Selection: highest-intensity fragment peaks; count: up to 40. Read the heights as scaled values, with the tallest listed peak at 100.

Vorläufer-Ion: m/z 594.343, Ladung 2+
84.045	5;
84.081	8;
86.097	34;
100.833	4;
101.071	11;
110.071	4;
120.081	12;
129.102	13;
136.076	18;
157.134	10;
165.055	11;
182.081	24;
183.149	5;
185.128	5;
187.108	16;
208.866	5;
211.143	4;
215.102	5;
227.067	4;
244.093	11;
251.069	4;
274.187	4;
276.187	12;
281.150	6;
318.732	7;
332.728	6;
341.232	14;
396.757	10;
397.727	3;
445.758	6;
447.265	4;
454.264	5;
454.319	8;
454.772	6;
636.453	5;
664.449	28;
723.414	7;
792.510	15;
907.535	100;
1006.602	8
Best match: ALRLPLQDVY
Confidence: 0.99
Formula: C55H90N14O15 | Monoisotopic mass: 1186.6710 Da | Backbone bonds with an ion: 8 of 9 | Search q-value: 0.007 | Precursor neutral mass: 1186.671 Da | Peptide ends: one end was not made by the enzyme | Order not shown by the fragments: A1-L2
Explained peaks: {"b8": 907.535, "immonium L/I": 86.097, "b6": 664.449, "y1": 182.081, "immonium Y": 136.076, "DV-CO internal": 187.108, "b7": 792.510, "b3": 341.232, "b5++": 276.187, "immonium Q": 101.071, "QD internal": 244.093, "a2": 157.134, "b7++": 396.757, "b9": 1006.602, "b4": 454.319, "b8-NH3++": 445.758, "y2": 281.150, "b6++": 332.728, "DV internal": 215.102, "immonium Q-NH3": 84.045, "b2": 185.128, "LP-CO internal": 183.149, "a6": 636.453, "LP internal": 211.143}

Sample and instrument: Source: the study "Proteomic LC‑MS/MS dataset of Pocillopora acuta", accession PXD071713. Sample origin: Pocillopora acuta. Experimental condition: material: whole larvae (pool of 10); time: planula larva. Enzymatic digestion was performed using trypsin. Mass spectrometer Q Exactive HF, fragmentation HCD.